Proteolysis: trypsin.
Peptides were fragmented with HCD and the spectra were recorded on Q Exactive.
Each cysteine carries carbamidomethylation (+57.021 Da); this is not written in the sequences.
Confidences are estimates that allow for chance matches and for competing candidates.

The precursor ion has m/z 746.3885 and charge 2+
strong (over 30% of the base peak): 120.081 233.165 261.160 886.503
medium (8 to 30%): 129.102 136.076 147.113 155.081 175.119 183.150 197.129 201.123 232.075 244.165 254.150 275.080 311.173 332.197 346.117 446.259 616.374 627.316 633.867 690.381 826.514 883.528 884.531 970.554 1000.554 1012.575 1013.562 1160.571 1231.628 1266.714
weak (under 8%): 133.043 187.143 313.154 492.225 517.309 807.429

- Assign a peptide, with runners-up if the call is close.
  FLACNPVMIDAIK - 0.99

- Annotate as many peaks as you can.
  120.081 Imm-F, 129.102 y1-H2O, 133.043 Imm-C(cam), 147.113 y1, 197.129 int. PV, 232.075 int. AC, 233.165 a2, 261.160 b2, 275.080 int. CN, 311.173 int. NPV, 332.197 b3, 346.117 int. ACN, 446.259 y4, 492.225 b4, 627.316 int. PVMIDA, 690.381 y6, 886.503 y8, 1000.554 y9, 1160.571 y10, 1231.628 y11

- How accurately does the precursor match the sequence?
  That is an error of -0.1 ppm, since the calculated m/z is 746.3885.

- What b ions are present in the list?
  b2, b3 and b4.

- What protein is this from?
  DNA (cytosine-5)-methyltransferase 3B (Dnmt3b, O88509), residues 719 to 731.

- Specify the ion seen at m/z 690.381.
  The ion at m/z 690.381 is y6, corresponding to the last 6 residues (MIDAIK), charge 1+.